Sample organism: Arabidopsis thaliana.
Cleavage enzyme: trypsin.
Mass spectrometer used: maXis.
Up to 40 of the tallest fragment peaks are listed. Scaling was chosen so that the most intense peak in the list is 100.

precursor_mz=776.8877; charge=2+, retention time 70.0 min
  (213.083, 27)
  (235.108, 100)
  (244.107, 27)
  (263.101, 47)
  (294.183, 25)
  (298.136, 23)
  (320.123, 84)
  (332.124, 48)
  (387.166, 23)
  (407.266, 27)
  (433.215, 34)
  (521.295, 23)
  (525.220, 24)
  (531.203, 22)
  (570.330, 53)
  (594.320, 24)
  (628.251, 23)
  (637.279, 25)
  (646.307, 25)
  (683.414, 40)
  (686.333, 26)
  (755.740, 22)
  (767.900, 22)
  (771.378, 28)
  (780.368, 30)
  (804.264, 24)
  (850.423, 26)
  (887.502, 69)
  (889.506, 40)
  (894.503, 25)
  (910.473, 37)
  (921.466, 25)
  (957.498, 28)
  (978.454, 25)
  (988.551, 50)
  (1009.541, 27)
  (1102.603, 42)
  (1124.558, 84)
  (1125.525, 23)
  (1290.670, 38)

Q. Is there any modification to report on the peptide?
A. No, none to report.

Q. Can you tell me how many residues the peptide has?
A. It has 13 residues.

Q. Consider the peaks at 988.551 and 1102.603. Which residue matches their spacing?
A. Gap: 114.052 | Match: asparagine (N) | Residue mass: 114.043

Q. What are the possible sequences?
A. DFSTNTGFIYLFK
Estimated confidence: very high

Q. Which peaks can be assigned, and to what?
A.
| m/z | ion |
|---|---|
| 235.108 | a2 |
| 887.502 | y7 |
| 570.330 | y4 |
| 988.551 | y8 |
| 332.124 | b3-H2O |
| 263.101 | b2 |
| 1102.603 | y9 |
| 683.414 | y5 |
| 1290.670 | y11 |
| 407.266 | y3 |
| 294.183 | y2 |

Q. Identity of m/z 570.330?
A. The ion y4 gives the peak at m/z 570.330; it corresponds to the last 4 residues (YLFK), charge 1+.

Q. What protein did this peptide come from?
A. Uncharacterized protein (C24_LOCUS13339, A0A5S9XE43), residues 183 to 195 (other genes whose proteins hold it: 3).